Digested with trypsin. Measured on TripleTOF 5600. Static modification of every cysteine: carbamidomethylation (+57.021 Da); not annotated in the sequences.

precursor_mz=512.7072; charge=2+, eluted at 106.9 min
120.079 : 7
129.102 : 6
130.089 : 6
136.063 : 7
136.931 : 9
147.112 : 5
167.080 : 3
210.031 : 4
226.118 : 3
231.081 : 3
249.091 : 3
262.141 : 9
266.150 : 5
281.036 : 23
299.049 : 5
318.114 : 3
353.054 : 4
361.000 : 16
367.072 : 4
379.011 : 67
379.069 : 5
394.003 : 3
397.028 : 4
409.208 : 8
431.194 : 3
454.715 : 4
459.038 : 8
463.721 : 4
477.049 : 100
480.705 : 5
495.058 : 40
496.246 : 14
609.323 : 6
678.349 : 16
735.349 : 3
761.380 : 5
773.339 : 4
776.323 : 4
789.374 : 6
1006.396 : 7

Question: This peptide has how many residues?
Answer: The peptide is 8 residues long.

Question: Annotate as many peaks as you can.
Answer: 120.079 F immonium | 129.102 y1-H2O | 130.089 y1-NH3 | 147.112 y1 | 231.081 b2-H2O | 249.091 b2 | 262.141 y2 | 318.114 b3-H3PO4 | 409.208 y3 | 431.194 b4-H3PO4 | 463.721 prec-H3PO4²⁺ | 480.705 prec-CH4SO²⁺ | 496.246 y4 | 609.323 y5 | 678.349 y6-H3PO4 | 776.323 y6

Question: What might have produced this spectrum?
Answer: M[+15.9949]TS[+79.9663]LSFDK
Match confidence: secure, 99%